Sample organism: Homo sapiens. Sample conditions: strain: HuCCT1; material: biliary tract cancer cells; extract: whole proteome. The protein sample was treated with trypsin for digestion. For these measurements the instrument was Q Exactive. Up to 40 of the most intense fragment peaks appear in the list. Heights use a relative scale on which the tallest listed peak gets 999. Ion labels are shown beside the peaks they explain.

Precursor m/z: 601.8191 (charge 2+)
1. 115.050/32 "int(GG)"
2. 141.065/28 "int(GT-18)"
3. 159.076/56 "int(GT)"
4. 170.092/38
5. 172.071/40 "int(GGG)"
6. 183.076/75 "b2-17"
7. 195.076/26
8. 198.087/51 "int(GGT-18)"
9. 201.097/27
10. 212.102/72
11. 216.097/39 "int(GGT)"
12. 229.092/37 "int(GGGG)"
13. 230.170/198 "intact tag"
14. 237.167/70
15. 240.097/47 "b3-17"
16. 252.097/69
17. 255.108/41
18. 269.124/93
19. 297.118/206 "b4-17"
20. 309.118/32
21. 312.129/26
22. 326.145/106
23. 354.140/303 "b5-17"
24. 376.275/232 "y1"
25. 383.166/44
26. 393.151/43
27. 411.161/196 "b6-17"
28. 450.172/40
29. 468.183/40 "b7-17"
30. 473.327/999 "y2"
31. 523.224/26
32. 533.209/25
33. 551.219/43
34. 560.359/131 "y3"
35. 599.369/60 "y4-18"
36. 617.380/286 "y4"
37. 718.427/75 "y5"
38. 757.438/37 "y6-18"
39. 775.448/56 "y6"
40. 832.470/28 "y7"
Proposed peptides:
#1 QAGGGGGTGSPK[TMT6plex], probability 99%
Mods: a TMT 6/10/11-plex tag on K12 | Calculated monoisotopic mass: 1201.6254 Da | Error: -1.5 ppm | Matched intensity: 80% | Bond coverage: 7 of 11 | Organism: Homo sapiens | Observed mass: 1201.624 Da | Stretches of unproven order: Q1-G5